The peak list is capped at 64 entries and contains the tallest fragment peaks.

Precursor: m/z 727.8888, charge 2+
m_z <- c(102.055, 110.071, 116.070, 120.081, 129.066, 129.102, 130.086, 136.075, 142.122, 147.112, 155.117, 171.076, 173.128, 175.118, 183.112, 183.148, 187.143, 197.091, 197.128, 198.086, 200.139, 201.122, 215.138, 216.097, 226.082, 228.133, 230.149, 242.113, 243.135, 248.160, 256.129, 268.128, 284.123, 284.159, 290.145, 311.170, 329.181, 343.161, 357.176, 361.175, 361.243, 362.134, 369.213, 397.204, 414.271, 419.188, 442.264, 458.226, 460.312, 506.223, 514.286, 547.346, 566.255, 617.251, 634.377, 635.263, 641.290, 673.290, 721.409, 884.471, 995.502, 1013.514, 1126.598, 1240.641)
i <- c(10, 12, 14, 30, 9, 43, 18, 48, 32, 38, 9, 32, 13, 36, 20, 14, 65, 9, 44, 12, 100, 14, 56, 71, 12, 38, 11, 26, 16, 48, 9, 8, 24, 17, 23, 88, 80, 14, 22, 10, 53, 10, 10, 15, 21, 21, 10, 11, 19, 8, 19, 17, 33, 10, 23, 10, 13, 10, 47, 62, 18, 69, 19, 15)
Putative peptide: ITNIEYSSSVLTK
ID confidence: very strong, 99%
Modified residues: none
Formula: C64H107N15O23
Calculated mass: 1453.7664 Da
Matched intensity: 69%
Bond coverage: 11 of 12
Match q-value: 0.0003
From protein: Phosphatidylinositol 4,5-bisphosphate 5-phosphatase INP51 (INP51, P40559)
Protein positions: 372-384
Species: Saccharomyces cerevisiae
Neutral mass: 1453.763 Da
Annotation:
200.139  int. NI-CO
311.170  b3-H2O
329.181  b3
216.097  int. TN
1013.514  y9
187.143  a2
884.471  y8
215.138  b2
361.243  y3
136.075  imm(Y)
248.160  y2
721.409  y7
197.128  b2-H2O
129.102  y1-H2O
228.133  int. NI
147.112  y1
634.377  y6
357.176  int. NIE
414.271  a4
460.312  y4
1126.598  y10
130.086  y1-NH3
995.502  y9-H2O
547.346  y5
243.135  int. IE
1240.641  y11
198.086  int. TN-H2O
458.226  int. TNIE
230.149  y2-H2O
102.055  imm(E)
442.264  b4

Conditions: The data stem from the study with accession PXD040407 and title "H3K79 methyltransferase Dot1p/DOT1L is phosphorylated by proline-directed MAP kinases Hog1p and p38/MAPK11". The specimen is from Saccharomyces cerevisiae. The digesting enzyme was trypsin. The instrument used was Q Exactive HF.